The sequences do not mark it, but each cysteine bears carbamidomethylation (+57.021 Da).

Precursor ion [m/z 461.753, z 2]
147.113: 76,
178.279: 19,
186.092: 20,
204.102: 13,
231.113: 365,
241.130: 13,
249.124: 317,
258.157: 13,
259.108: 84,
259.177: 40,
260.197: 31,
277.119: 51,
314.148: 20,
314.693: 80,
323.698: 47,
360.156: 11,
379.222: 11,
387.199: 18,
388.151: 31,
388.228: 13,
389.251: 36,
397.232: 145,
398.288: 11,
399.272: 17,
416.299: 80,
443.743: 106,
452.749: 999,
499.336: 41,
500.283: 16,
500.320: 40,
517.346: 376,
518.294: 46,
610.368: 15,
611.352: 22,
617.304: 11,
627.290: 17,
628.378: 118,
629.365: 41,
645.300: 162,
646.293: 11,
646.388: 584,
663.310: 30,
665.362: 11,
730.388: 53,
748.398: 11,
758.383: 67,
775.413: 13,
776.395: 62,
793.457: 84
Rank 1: EFETRLK
Posterior probability: 99%
Modified residues: none | Elemental formula: C41H67N11O13 | Calculated monoisotopic mass: 921.4920 Da | Bonds covered: 6 of 6 | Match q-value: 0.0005 | Neutral mass: 921.491 Da | Residues whose order the peaks leave open: none
Fragment annotation: 452.749 parent-H2O 2+, 646.388 y5, 517.346 y4, 249.124 a2, 645.300 b5-H2O, 397.232 y6 2+, 628.378 y5-H2O, 259.108 b2-H2O, 793.457 y6, 314.693 y5-H2O 2+, 416.299 y3, 147.113 y1, 758.383 b6-H2O, 776.395 b6, 277.119 b2, 323.698 y5 2+, 499.336 y4-H2O, 629.365 y5-NH3, 500.320 y4-NH3, 259.177 y4 2+, 260.197 y2, 388.151 b3-H2O, 663.310 b5, 387.199 ETR internal, 399.272 y3-NH3, 500.283 ETRL internal, 258.157 TR internal, 388.228 y6-H2O 2+, 748.398 a6, 398.288 y3-H2O

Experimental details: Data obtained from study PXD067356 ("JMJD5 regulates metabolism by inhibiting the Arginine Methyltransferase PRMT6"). Organisms in this study: Homo sapiens and Mus musculus. The sample: genotype: JMJD5 wild type. The protease here was trypsin. Measured on Orbitrap Fusion Lumos (HCD).